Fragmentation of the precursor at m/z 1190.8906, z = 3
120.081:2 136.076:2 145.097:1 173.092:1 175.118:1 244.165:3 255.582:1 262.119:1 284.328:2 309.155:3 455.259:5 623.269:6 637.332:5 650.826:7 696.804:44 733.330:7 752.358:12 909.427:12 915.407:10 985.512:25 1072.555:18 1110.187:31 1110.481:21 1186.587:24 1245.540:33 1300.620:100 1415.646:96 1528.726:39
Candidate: TAAPPNQSLDYSENFLYMLDGGNSPNYRPNPK (confidence 90%)
PTMs: none | Molecular formula: C157H232N42O52S | Theoretical neutral mass: 3569.6521 Da | Precursor error: -0.6 ppm | Share of listed intensity explained: 64% | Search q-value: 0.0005 | From protein: Citrate synthase (PPAR00522_LOCUS16963, A0A7S0VEM7) | Residues: 222-253 | Residues whose order the peaks leave open: T1-A2, A3-M18, P25-R28, P29-N30, P31-K32
Assignments:
- 120.08: immonium F
- 136.08: immonium Y
- 145.10: a2
- 173.09: b2
- 244.17: y2
- 262.12: internal-NF
- 309.16: internal-PPN
- 455.26: y4
- 650.83: y12++
- 985.51: y8
- 1072.56: y9
- 1186.59: y10
- 1300.62: y12
- 1415.65: y13
- 1528.73: y14

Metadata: Sample origin: Polytomella sp. SAG 198.80. The sample: strain: SAG 198.80; material: cells; medium: HBP medium with butyrate (1 gC/L); time: exponential growth phase. Proteins were proteolysed with trypsin. The mass spectrometer was Q Exactive HF.